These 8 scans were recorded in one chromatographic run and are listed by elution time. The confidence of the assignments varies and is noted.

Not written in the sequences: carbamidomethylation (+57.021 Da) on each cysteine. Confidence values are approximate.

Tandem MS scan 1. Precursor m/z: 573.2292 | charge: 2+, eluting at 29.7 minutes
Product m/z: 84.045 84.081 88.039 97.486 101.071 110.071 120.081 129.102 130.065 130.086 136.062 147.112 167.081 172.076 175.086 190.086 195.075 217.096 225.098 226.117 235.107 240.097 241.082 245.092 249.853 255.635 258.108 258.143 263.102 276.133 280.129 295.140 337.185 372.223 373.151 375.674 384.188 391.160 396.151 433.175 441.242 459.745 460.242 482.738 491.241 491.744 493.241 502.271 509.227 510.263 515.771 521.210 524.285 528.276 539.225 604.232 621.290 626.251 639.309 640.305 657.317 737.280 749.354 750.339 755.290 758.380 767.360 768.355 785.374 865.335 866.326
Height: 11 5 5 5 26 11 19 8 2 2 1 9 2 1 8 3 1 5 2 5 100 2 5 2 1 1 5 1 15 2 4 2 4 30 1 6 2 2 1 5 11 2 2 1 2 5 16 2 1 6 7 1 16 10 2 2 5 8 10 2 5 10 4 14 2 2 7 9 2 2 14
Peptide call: DFQESS[Phospho]PQK [99%]
Monoisotopic mass: 1144.4438 Da
Fragment matches: 235.107 a2 | 372.223 y3 | 101.071 imm(Q) | 120.081 imm(F) | 263.102 b2 | 866.326 y7-NH3 | 84.045 imm(E-H2O) | 441.242 y4-H3PO4 | 528.276 y5-H3PO4 | 737.280 y6-H2O | 147.112 y1 | 129.102 y1-H2O | 626.251 y5 | 433.175 y7-H2O²⁺ | 657.317 y6-H3PO4 | 258.108 internal-QE | 88.039 a1 | 84.081 imm(K-NH3) | 226.117 internal-PQ | 755.290 y6 | 391.160 b3 | 865.335 y7-H2O | 245.092 b2-H2O | 276.133 internal-FQ | 539.225 y4 | 785.374 y7-H3PO4 | 130.086 y1-NH3 | 240.097 internal-QE-H2O | 521.210 y4-H2O | 373.151 b3-H2O | 258.143 y2-NH3

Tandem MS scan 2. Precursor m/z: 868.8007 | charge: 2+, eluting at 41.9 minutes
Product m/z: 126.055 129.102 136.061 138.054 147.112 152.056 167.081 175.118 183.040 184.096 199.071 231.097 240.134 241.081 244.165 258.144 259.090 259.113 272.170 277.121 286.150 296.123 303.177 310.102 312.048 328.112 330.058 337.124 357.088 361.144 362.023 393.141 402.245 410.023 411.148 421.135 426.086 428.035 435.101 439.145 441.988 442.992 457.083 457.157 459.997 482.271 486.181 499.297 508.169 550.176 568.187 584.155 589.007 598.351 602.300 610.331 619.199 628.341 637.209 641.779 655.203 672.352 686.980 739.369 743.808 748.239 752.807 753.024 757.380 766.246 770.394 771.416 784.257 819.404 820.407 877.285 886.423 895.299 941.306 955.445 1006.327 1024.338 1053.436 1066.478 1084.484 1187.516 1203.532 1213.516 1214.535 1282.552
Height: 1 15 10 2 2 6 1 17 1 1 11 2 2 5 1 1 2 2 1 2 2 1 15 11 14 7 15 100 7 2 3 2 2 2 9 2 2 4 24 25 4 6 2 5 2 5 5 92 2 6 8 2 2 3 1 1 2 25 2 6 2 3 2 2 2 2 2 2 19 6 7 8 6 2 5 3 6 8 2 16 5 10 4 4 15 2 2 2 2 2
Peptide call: EES[Phospho]EES[Phospho]EEEPVQR [99%]
Monoisotopic mass: 1735.5863 Da
Fragment matches: 499.297 y4 | 628.341 y5 | 757.380 y6 | 175.118 y1 | 955.445 y8-H3PO4 | 1084.484 y9-H3PO4 | 303.177 y2 | 328.112 b3-H3PO4 | 886.423 y7 | 457.157 b4-H3PO4 | 241.081 b2-H2O | 482.271 y4-NH3 | 286.150 y2-NH3 | 231.097 a2 | 259.090 b2 | 402.245 y3 | 739.369 y6-H2O | 426.086 b3 | 610.331 y5-H2O

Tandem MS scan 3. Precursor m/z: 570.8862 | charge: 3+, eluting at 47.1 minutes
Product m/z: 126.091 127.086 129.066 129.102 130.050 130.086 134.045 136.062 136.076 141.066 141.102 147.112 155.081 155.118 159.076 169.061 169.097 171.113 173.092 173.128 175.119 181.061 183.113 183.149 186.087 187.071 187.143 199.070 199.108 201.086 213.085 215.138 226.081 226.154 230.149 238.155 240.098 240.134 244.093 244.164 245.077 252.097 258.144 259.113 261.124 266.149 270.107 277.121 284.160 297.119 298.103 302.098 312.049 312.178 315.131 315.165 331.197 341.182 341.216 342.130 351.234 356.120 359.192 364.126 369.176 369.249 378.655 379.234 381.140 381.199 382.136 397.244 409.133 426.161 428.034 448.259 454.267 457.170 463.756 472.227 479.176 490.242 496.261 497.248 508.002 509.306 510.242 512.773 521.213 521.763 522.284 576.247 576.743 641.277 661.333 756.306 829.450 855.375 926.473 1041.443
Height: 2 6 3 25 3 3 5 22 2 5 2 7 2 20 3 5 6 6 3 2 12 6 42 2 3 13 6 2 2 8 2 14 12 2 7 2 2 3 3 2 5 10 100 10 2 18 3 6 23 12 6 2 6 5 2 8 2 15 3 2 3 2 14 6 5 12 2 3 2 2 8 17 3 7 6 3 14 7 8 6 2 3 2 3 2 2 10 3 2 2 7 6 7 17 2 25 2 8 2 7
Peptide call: ENAEQGEVDMES[Phospho]HR [99%]
Monoisotopic mass: 1709.6352 Da
Fragment matches: 756.306 y6-H3PO4 | 641.277 y5-H3PO4 | 226.081 b2-H2O | 297.119 b3-H2O | 175.119 y1 | 510.242 y4-H3PO4 | 855.375 y7-H3PO4 | 1041.443 y9-H3PO4 | 426.161 b4-H2O | 298.103 b3-NH3 | 312.178 y2 | 244.093 b2 | 381.199 y3-H3PO4 | 315.131 b3 | 378.655 y6-H3PO4²⁺ | 479.176 y3

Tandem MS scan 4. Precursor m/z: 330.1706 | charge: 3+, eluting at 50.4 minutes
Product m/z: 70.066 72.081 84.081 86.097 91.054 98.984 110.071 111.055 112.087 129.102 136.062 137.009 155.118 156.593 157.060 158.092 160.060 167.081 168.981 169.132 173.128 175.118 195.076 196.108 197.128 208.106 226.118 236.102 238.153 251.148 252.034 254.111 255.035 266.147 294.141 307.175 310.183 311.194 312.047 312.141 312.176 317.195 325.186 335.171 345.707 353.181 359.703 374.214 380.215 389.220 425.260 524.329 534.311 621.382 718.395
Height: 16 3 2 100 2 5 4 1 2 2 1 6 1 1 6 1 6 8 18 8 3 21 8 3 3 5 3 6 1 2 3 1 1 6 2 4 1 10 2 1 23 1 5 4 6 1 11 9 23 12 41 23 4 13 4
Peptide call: LSS[Phospho]PVLHR [90%]; else LS[Phospho]SPVLHR [5%]
Positional isomers that this scan does not fully resolve.
Monoisotopic mass: 987.4903 Da
Fragment matches under the best match: 86.097 imm(L/I) | 425.260 y3 | 312.176 y2 | 524.329 y4 | 175.118 y1 | 70.066 imm(P) | 621.382 y5 | 389.220 y7-H3PO4²⁺ | 311.194 y5²⁺ | 169.132 internal-PV-CO | 345.707 y6-H3PO4²⁺ | 110.071 imm(H) | 72.081 imm(V) | 173.128 a2 | 197.128 internal-PV | 112.087 imm(R-NH3) | 251.148 internal-LH | 255.035 internal-SS[Phospho] | 158.092 y1-NH3 | 156.593 y2²⁺

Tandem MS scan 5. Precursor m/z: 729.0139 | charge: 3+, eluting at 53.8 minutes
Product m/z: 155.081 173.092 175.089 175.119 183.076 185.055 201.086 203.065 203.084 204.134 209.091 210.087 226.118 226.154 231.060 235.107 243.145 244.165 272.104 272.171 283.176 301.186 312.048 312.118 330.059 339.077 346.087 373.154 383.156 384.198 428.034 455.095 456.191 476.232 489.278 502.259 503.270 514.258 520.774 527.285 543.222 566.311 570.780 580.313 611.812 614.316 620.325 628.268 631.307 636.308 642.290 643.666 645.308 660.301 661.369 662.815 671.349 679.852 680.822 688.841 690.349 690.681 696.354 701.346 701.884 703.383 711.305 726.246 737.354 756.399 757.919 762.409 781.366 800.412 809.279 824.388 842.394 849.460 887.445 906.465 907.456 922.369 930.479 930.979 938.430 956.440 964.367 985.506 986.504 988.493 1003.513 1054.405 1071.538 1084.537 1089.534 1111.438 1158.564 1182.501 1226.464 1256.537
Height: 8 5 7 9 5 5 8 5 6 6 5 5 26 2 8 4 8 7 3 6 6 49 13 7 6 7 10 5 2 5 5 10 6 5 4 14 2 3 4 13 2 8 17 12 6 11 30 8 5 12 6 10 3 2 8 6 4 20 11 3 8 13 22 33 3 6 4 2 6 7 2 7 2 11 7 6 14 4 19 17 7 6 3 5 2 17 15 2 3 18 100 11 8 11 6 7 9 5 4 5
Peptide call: RASS[Phospho]EDTLNKPGSTTASGVAR [60%]; else RAS[Phospho]SEDTLNKPGSTTASGVAR [40%]
Positional isomers that this scan does not fully resolve.
Fragment matches under the best match: 1003.513 y11 | 696.354 precursor-H3PO4³⁺ | 906.465 y10 | 956.440 b9-H3PO4 | 842.394 b8-H3PO4 | 502.259 y11²⁺ | 614.316 y13-H2O²⁺ | 1084.537 b10-H3PO4 | 1054.405 b9 | 175.119 y1 | 628.268 b6-H3PO4 | 661.369 y7 | 566.311 y12²⁺ | 762.409 y8 | 809.279 b7-H2O | 922.369 b8-H2O | 283.176 internal-KPG | 1182.501 b10 | 384.198 b4-H3PO4 | 671.349 y14-NH3²⁺ | 489.278 y5 | 986.504 y11-NH3 | 726.246 b6 | 985.506 y11-H2O

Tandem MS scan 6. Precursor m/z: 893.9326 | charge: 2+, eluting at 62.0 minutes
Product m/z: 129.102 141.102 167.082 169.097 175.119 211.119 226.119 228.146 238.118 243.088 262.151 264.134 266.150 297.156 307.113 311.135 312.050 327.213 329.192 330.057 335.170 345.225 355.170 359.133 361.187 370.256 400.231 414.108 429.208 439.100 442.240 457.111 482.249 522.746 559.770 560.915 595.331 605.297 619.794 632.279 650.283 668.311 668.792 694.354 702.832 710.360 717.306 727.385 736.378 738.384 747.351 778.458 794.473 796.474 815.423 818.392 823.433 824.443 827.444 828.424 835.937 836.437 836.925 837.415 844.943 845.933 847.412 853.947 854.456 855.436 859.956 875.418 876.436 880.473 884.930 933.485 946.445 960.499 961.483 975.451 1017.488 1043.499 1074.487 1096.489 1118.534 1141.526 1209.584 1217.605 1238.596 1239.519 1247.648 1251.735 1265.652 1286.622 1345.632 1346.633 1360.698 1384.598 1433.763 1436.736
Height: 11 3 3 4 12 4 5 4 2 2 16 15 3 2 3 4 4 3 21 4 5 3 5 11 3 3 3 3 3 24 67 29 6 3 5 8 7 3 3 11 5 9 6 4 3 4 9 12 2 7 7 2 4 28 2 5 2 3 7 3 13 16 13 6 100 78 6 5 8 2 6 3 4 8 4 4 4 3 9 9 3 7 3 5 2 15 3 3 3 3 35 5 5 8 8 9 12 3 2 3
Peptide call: ARVDHGAEIITQS[Phospho]PGR [75%]; else ARVDHGAEIIT[Phospho]QSPGR [10%]
Positional isomers that this scan does not fully resolve.
Fragment matches under the best match: 844.943 precursor-H3PO4²⁺ | 442.240 b4 | 1247.648 y12-H3PO4 | 329.192 y3 | 175.119 y1 | 1360.698 b13-H3PO4 | 1346.633 y12+i | 1345.632 y12 | 818.392 b8-H2O | 211.119 b2-NH3 | 228.146 b2 | 884.930 precursor-H2O²⁺ | 327.213 b3

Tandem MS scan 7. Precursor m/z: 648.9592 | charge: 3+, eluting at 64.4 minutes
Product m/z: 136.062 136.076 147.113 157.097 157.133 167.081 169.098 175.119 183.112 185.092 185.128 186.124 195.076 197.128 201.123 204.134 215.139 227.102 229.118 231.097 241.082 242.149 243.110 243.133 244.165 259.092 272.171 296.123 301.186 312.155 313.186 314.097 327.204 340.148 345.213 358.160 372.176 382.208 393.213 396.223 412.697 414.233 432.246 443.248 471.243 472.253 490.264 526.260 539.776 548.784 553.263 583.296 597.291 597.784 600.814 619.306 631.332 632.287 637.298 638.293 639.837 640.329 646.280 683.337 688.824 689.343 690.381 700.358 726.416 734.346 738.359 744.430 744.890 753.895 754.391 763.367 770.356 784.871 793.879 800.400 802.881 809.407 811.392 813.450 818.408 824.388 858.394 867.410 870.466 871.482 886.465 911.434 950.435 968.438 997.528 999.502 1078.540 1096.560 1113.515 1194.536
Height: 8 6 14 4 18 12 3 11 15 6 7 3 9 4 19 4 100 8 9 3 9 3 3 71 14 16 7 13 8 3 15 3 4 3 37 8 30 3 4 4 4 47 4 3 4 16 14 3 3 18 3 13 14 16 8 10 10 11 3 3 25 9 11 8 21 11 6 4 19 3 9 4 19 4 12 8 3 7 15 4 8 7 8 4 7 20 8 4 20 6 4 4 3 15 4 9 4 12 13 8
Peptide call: IEEVLS[Phospho]PEGSPSKS[Phospho]PTK [55%]; else IEEVLS[Phospho]PEGSPS[Phospho]KSPTK [45%]
Positional isomers that this scan does not fully resolve.
Fragment matches under the best match: 215.139 a2 | 243.133 b2 | 414.233 y4-H3PO4 | 345.213 y3 | 372.176 b3 | 688.824 y13-H3PO4²⁺ | 824.388 y7 | 870.466 y9-H3PO4 | 726.416 y7-H3PO4 | 201.123 internal-EV-CO | 548.784 y11-H3PO4²⁺ | 259.092 internal-EE | 968.438 y9 | 313.186 internal-PSK | 147.113 y1 | 167.081 internal-SP-H2O | 1096.560 y11-H3PO4 | 632.287 y12-H3PO4²⁺ | 229.118 internal-EV | 738.359 y14-H3PO4²⁺ | 999.502 y10-H3PO4 | 241.082 internal-EE-H2O | 1194.536 y11 | 358.160 internal-EEV | 802.881 y15-H3PO4²⁺ | 227.102 internal-PE | 185.092 internal-SP | 471.243 b4 | 412.697 y7²⁺ | 157.097 internal-SP-CO | 867.410 y16-H3PO4²⁺ | 327.204 y3-H2O | 813.450 y8-H3PO4 | 340.148 internal-EEV-H2O | 231.097 internal-EE-CO | 443.248 a4 | 950.435 y9-H2O

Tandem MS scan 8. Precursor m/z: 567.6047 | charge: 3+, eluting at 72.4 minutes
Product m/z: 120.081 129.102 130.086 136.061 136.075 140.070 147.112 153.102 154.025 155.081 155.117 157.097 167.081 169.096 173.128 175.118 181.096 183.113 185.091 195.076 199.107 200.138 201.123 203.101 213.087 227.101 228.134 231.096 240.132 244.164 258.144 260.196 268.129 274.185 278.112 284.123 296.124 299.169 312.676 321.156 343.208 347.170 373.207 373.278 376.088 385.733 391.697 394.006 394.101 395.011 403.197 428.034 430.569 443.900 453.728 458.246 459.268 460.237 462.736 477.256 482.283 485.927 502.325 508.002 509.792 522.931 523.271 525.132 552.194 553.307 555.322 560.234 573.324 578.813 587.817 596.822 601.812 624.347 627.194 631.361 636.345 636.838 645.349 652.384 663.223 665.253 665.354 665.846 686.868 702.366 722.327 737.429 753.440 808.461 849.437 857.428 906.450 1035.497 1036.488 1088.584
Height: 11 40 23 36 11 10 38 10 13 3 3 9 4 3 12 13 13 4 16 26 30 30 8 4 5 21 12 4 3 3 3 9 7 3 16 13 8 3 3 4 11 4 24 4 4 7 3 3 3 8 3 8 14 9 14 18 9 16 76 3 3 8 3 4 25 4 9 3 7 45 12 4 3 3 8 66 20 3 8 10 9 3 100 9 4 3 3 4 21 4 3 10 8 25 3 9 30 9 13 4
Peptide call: ETT[Phospho]PSSTFTGIRPAR [99%]
Monoisotopic mass: 1699.7931 Da
Fragment matches: 645.349 y12²⁺ | 596.822 y11²⁺ | 553.307 y10²⁺ | 509.792 y9²⁺ | 686.868 y13-H3PO4²⁺ | 430.569 y12³⁺ | 175.118 y1 | 343.208 y3 | 120.081 imm(F) | 652.384 y6-NH3 | 636.345 y12-H2O²⁺ | 459.268 y8²⁺ | 587.817 y11-H2O²⁺ | 753.440 y7-NH3 | 385.733 y7²⁺ | 213.087 b2-H2O | 1088.584 y10-NH3 | 203.101 a2 | 231.096 b2 | 394.101 b3-H2O | 482.283 y4-NH3 | 636.838 y12-NH3²⁺

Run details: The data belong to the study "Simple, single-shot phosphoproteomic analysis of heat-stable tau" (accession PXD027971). The study's record names Macaca mulatta and Rattus norvegicus. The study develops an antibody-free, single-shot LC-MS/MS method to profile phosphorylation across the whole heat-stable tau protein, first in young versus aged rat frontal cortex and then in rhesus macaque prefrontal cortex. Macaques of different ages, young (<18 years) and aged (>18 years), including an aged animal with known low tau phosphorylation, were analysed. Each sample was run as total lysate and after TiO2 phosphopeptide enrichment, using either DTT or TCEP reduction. Recorded for this sample: material: dorsolateral prefrontal cortex; time: 25.3 years of age; age group: aged; extract: heat-stable fraction, TiO2 phosphopeptide enrichment. The protease used was trypsin. The instrument in this experiment was Q Exactive.